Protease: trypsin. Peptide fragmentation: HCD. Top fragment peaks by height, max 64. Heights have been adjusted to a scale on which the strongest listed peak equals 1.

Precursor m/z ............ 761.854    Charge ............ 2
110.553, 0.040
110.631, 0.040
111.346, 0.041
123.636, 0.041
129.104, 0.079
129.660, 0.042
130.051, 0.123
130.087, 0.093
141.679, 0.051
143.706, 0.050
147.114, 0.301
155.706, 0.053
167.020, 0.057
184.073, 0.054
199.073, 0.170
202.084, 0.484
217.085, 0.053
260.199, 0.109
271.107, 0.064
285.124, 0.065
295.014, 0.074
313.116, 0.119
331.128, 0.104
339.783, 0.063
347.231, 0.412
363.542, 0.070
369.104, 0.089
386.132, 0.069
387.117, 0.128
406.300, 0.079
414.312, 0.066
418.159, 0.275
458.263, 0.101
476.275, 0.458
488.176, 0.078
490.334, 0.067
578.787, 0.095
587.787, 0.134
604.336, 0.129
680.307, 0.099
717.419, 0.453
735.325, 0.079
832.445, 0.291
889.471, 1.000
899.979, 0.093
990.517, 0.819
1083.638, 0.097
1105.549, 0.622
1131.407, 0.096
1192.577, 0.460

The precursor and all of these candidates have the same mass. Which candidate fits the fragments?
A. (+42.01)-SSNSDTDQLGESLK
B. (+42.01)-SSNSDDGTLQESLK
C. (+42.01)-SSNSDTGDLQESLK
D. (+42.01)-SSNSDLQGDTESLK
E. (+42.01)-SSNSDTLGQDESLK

Option C. The matched b and y ions number 12 for A, 13 for B, 15 for C, 11 for D and 12 for E.

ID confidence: confident
Peak assignments:
y1-H2O+ 129.10
b1+ 130.05
y1-NH3+ 130.09
y1+ 147.11
int. SN-H2O 184.07
b2-H2O+ 199.07
int. SN 202.08
b2+ 217.09
y2+ 260.20
b3-H2O+ 313.12
b3+ 331.13
y3+ 347.23
b4+ 418.16
y4-H2O+ 458.26
y4+ 476.28
y11-H2O++ 587.79
y5+ 604.34
y6+ 717.42
y7+ 832.45
y8+ 889.47
y9+ 990.52
y10+ 1105.55
y11+ 1192.58